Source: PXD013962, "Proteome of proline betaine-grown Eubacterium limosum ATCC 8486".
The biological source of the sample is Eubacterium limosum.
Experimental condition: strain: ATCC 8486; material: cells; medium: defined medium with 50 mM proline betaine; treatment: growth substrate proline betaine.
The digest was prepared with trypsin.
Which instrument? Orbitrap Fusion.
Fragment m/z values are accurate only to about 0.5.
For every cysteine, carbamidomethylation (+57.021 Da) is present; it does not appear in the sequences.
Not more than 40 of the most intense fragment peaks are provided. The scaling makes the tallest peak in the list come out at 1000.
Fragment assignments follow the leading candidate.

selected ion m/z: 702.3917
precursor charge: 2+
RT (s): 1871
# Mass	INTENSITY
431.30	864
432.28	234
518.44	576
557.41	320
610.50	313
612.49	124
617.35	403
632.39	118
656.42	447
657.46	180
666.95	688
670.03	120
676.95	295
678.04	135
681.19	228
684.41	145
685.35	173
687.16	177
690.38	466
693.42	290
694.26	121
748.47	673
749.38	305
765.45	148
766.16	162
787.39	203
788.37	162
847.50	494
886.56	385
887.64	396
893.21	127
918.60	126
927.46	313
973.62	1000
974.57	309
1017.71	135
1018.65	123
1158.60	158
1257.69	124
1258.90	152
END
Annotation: y4 (431.30); y5 (518.44); y6 (617.35); y7 (748.47); y8 (847.50); y10 (1017.71); y12^2+ (610.50); y13^2+ (666.95); b6 (557.41); b7 (656.42); b8 (787.39); b9 (886.56); b10 (973.62); b12 (1158.60); b13 (1257.69); parent-H2O^2+ (693.42); y4 13C (432.28); b7 13C (657.46); y7 13C (749.38); b10 13C (974.57)
Best candidate: AIMAGLVMVSGQVK
Match confidence: secure
Other candidates: none
Mods: none | Molecular formula: C61H110N16O17S2 | Theoretical neutral mass: 1402.7676 Da | Mass error: +0.9 ppm | Intensity explained: 68% | Bonds covered: 10 of 13 | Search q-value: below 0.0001 | Order taken from the database: M3-A4, G5-L6, G11-Q12